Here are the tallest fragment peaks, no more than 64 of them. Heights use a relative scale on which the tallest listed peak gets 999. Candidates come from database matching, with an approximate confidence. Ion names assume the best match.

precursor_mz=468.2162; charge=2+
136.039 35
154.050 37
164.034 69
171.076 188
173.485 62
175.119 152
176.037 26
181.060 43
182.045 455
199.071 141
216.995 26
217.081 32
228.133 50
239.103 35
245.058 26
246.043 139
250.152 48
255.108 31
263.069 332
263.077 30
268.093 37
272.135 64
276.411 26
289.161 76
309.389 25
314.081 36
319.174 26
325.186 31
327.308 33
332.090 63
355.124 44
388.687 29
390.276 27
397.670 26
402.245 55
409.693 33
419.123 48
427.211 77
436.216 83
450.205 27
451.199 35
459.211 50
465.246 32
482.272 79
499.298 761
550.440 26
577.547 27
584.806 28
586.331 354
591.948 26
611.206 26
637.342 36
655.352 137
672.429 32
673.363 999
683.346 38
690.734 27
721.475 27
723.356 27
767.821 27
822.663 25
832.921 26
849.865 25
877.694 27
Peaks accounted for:
- 175.12: y(1) +R
- 289.16: y(2) +N
- 402.25: y(3) +L
- 499.30: y(4) +P
- 250.15: y(4)++
- 586.33: y(5) +S
- 673.36: y(6) +S
- 263.07: b(2) +DM[Oxidation]
- 272.14: y(2)-NH3
- 482.27: y(4)-NH3
- 655.35: y(6)-H2O
- 199.07: b(2)-CH4SO
- 245.06: b(2)-H2O
- 332.09: b(3)-H2O
- 419.12: b(4)-H2O
- 436.22: parent-CH4SO++
- 459.21: parent-H2O++
- 228.13: int LN
- 325.19: int PLN
Sequence: DM[Oxidation]SSPLNR
How sure: high, 99%
Modified residues: oxidation on M2 | Formula: C36H62N12O15S | Theoretical neutral mass: 934.4178 Da | Bonds covered: 6 of 7 | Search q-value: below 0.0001 | Protein's organism: Chlamydomonas reinhardtii | Measured neutral mass: 934.418 Da | Order taken from the database: D1-M2

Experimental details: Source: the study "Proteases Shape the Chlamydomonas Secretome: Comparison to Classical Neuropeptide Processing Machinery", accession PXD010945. The sample was sourced from Chlamydomonas reinhardtii. Recorded for this sample: material: soluble secretome of mating gametes; extract: SDS-PAGE gel slice, tryptic digest. Proteins were cut into peptides with trypsin. These spectra were measured on Orbitrap Fusion.